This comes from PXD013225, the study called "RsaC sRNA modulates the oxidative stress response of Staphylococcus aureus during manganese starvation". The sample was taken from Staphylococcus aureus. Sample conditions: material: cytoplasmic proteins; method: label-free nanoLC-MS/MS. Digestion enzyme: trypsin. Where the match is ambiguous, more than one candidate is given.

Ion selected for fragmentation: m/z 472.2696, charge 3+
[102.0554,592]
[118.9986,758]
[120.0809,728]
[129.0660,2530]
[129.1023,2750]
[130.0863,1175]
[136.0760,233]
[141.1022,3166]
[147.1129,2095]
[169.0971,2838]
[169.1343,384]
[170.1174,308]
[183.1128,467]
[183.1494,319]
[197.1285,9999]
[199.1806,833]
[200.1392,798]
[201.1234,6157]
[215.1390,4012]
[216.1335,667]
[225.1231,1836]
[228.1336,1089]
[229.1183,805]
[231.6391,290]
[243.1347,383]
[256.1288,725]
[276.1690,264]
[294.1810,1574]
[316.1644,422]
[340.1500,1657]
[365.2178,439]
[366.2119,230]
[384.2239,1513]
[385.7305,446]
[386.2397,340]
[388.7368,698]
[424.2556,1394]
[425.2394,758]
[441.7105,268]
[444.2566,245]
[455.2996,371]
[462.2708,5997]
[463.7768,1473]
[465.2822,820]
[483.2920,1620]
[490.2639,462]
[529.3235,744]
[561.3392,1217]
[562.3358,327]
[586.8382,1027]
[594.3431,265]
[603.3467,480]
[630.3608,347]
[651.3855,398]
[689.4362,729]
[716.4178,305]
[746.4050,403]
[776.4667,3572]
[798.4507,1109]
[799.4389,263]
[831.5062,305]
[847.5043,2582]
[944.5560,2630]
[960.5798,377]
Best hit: EIDIPASKVPAFK
Assignment confidence: confident, 99%
Elemental formula: C66H107N15O19
Theoretical neutral mass: 1413.7868 Da
Precursor error: +0.1 ppm
Source protein: DNA-binding protein HU (hup, Q99U17)
Organism: Staphylococcus aureus
Observed mass: 1413.787 Da
Peak labels:
147.1129	y1
294.1810	y2
365.2178	y3
183.1128	y3^2+
462.2708	y4
231.6391	y4^2+
561.3392	y5
689.4362	y6
776.4667	y7
388.7368	y7^2+
847.5043	y8
424.2556	y8^2+
944.5560	y9
529.3235	y10^2+
586.8382	y11^2+
243.1347	b2
129.1023	y1-H2O
130.0863	y1-NH3
276.1690	y2-H2O
463.7768	y9-H2O^2+
225.1231	b2-H2O
340.1500	b3-H2O
102.0554	a1
215.1390	a2
141.1022	int PA-CO
169.0971	int PA
169.1343	int VP-CO
197.1285	int VP
201.1234	int ID-CO
216.1335	int SK
229.1183	int ID
256.1288	int PAS
316.1644	int PAF
384.2239	int PASK
386.2397	int ASKV
483.2920	int PASKV
120.0809	imm. F